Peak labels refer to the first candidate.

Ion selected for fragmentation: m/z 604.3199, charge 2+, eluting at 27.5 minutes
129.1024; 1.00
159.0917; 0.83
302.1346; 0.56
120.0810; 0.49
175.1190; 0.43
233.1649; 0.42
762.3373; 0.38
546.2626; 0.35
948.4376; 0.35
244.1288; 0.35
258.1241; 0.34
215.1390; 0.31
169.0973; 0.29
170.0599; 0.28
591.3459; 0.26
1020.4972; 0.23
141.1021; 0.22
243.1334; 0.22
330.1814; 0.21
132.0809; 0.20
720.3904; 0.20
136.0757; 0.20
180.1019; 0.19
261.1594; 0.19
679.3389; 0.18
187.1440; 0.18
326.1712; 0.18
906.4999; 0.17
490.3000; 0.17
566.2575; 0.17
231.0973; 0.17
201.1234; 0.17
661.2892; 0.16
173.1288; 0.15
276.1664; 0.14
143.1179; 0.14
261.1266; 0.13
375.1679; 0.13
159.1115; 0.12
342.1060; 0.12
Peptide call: unknown
Observed mass: 1206.625 Da

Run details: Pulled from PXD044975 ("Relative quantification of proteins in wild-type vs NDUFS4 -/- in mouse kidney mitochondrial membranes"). The origin of the sample is Mus musculus. Kidney mitochondrial membranes (20 µg) digested with trypsin in 0.5% deoxycholate for 48 h; deoxycholate removed by ethyl acetate extraction; nano C18 reverse-phase LC, 84 min gradient; Q Exactive Plus, HCD top-10 DDA, label-free. Experimental condition: material: kidney mitochondrial membranes; genotype: Ndufs4 knockout (-/-); health: Leigh syndrome model; time: age 4-5 weeks. Digestion was done with trypsin. Frag. method: HCD.